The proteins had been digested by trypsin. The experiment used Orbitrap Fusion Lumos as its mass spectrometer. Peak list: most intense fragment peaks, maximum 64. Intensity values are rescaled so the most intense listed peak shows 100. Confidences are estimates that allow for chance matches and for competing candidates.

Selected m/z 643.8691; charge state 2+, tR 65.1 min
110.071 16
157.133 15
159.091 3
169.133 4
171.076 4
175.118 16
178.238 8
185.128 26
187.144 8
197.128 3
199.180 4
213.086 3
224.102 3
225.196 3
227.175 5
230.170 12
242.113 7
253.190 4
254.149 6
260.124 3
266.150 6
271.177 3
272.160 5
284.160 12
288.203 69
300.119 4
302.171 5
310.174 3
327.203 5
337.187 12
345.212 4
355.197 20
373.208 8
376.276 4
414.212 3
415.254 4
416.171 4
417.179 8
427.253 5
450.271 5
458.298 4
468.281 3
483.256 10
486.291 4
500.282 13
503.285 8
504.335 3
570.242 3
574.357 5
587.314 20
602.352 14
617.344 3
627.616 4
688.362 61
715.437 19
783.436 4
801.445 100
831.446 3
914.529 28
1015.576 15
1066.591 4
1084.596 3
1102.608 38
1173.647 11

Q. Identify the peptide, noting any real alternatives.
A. IASTILTSPDLR
Probability: 0.99
Other contenders: n/a

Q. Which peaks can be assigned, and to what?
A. y7 (801.445), y2 (288.203), y6 (688.362), y10 (1102.608), y8 (914.529), b2 (185.128), y5 (587.314), b4-H2O (355.197), y1 (175.118), a2 (157.133), y9 (1015.576), y4 (500.282), internal STI-H2O (284.160), y11 (1173.647), y4-NH3 (483.256), b4 (373.208), internal AST-H2O (242.113), b3-H2O (254.149), internal STI (302.171), internal IL (227.175), b3 (272.160), y7-H2O (783.436), internal STIL (415.254), internal IL-CO (199.180), b5 (486.291), a5 (458.298), a4 (345.212), internal SPD (300.119), internal PD (213.086), y2-NH3 (271.177), y10-H2O (1084.596), b5-H2O (468.281), internal AST (260.124)